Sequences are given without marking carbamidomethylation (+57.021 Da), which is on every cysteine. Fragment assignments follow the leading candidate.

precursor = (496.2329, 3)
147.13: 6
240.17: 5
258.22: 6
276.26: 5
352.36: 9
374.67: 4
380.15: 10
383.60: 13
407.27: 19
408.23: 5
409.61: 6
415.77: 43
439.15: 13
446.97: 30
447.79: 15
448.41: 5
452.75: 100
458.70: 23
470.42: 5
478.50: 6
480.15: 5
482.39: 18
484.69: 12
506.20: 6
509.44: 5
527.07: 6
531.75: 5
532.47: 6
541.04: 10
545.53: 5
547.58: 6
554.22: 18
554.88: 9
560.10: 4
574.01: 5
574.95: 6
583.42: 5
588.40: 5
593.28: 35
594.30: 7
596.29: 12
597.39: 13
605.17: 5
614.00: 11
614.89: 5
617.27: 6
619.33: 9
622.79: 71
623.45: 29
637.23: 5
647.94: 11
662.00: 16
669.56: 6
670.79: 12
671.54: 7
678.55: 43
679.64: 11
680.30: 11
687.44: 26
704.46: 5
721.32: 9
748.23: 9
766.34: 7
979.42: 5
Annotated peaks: {"147.13": "y1 +K", "276.26": "y2 +E", "407.27": "y3 +M", "506.20": "y4 +V", "593.28": "y5 +S", "721.32": "y6 +Q", "979.42": "y8 +EE", "554.22": "y9++ +K", "622.79": "y10++ +H", "415.77": "y10+++", "687.44": "y11++ +E", "458.70": "y11+++", "380.15": "b3 +[Acetyl]-AEH", "637.23": "b5 +KE", "766.34": "b6 +E", "383.60": "b6++", "541.04": "b9++ +QSV", "670.79": "b11++ +ME", "258.22": "y2-H2O", "614.00": "y10-H2O++", "678.55": "y11-H2O++", "452.75": "y11-H2O+++", "619.33": "b5-H2O", "748.23": "b6-H2O", "482.39": "b8-H2O++", "597.39": "b10-H2O++", "662.00": "b11-H2O++", "439.15": "b7-NH3++ or b7-H2O++", "408.23": "y3 isotope", "594.30": "y5 isotope"}
Assignment: [Acetyl]-AEHKEEQSVMEK
Probability: 99%
Close rivals: none
Modifications: acetylation on the N-terminus
Chemical formula: C61H99N17O24S
Calculated mass: 1485.6770 Da
Precursor mass error: -0.1 ppm
Backbone bonds with an ion: 11 of 11
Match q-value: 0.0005
Precursor neutral mass: 1485.677 Da

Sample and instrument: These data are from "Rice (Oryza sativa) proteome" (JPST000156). The sample under study is from Oryza sativa. Conditions of this sample: material: undifferentiated cultured cells; extract: tryptic digest; fraction: SCX fraction 2. Digestion protease: trypsin. Instrument of acquisition: LTQ Orbitrap. MS2 resolution: low (0.5 m/z tolerance).